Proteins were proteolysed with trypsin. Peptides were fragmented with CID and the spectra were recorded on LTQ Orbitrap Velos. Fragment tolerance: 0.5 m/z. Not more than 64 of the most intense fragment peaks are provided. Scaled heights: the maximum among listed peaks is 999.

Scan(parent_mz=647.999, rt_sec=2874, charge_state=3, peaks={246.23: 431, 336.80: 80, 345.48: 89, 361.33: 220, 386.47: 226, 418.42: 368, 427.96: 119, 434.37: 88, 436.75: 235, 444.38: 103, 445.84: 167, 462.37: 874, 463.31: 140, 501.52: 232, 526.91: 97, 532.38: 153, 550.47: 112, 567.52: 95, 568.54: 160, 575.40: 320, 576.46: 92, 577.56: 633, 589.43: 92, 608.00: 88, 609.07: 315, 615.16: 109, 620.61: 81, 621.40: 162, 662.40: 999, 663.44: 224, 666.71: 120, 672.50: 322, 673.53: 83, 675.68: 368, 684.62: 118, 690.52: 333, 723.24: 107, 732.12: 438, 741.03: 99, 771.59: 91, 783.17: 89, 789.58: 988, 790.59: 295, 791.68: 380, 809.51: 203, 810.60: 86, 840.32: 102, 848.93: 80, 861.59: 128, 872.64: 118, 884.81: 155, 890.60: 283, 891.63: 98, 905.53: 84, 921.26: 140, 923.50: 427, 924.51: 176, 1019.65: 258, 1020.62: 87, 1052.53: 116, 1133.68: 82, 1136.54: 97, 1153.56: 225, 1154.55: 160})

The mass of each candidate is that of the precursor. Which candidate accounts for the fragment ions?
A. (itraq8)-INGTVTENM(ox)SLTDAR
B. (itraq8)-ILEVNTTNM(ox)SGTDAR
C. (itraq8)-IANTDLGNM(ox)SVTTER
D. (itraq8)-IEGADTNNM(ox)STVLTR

Answer A: (itraq8)-INGTVTENM(ox)SLTDAR. Matched b and y fragment ions: 19 for A, 5 for B, 1 for C and 6 for D.

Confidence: very strong, 99%
Explained peaks:
m/z 246.23: y2
m/z 361.33: y3
m/z 575.40: y5
m/z 662.40: y6
m/z 809.51: y7
m/z 923.50: y8
m/z 1052.53: y9
m/z 526.91: y9^2+
m/z 1153.56: y10
m/z 577.56: y10^2+
m/z 418.42: b1
m/z 532.38: b2
m/z 589.43: b3
m/z 690.52: b4
m/z 789.58: b5
m/z 890.60: b6
m/z 1019.65: b7
m/z 1133.68: b8
m/z 567.52: b8^2+
m/z 684.62: b10^2+
m/z 741.03: b11^2+
m/z 791.68: b12^2+
m/z 848.93: b13^2+
m/z 884.81: b14^2+
m/z 905.53: y8-H2O
m/z 1136.54: y10-NH3
m/z 672.50: b4-H2O
m/z 771.59: b5-H2O
m/z 872.64: b6-H2O
m/z 501.52: b7-H2O^2+
m/z 675.68: b10-H2O^2+
m/z 732.12: b11-H2O^2+
m/z 462.37: y4 or y8^2+
m/z 576.46: y5 isotope
m/z 663.44: y6 isotope
m/z 673.53: b4-H2O isotope
m/z 790.59: b5 isotope
m/z 810.60: y7 isotope
m/z 891.63: b6 isotope
m/z 924.51: y8 isotope
m/z 1020.62: b7 isotope
m/z 1154.55: y10 isotope